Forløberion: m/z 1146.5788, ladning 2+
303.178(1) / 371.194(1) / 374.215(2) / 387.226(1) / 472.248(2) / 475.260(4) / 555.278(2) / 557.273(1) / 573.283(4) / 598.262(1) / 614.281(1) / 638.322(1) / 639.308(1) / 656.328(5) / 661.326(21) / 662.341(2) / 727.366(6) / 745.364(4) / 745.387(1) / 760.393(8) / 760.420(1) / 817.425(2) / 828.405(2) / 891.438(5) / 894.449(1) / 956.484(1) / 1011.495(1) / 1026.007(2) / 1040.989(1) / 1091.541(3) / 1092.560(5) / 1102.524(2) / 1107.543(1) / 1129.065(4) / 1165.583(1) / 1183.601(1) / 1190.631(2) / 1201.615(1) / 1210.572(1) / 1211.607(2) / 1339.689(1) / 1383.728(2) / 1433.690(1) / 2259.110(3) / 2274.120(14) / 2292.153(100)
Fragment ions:
303.178  y_2 +QR
374.215  y_3 +A
475.260  y_4 +T
661.326  y_6 +GE
760.393  y_7 +V
891.438  y_8 +M
1091.541  y_10 +TV
1190.631  y_11 +V
1026.007  y_19^2
371.194  b_3 +LQE
472.248  b_4 +T
573.283  b_5 +T
745.364  b_7 +TA
1102.524  b_10 +TQQ
1201.615  b_11 +V
555.278  b_5-H2O
656.328  b_6-H2O
727.366  b_7-H2O
828.405  b_8-H2O
956.484  b_9-H2O
1183.601  b_11-H2O
1383.728  b_13-H2O
2292.153  p
Candidate peptides:
1. LQETTTATQQVTVMVGETAQR: 0.99
Mods: none
Calculated mass: 2291.1427 Da
Precursor mass error: +0.1 ppm
Backbone bonds with an ion: 13 of 20
From protein: Methyl-accepting chemotaxis protein (CCNA_03247, A0A0H3CEE6)
Location: 375-395
Measured neutral mass: 2291.143 Da
Order not shown by the fragments: L1-Q2, T6-A7, T8-Q10, T12-V13, G16-E17, Q20-R21

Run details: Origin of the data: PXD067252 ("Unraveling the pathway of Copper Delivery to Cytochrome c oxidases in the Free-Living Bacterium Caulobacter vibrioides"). Species sampled: Caulobacter vibrioides NA1000. Sample details: strain: NA1000; material: whole cells. Peptides were produced with trypsin as the protease. The data come from timsTOF Pro.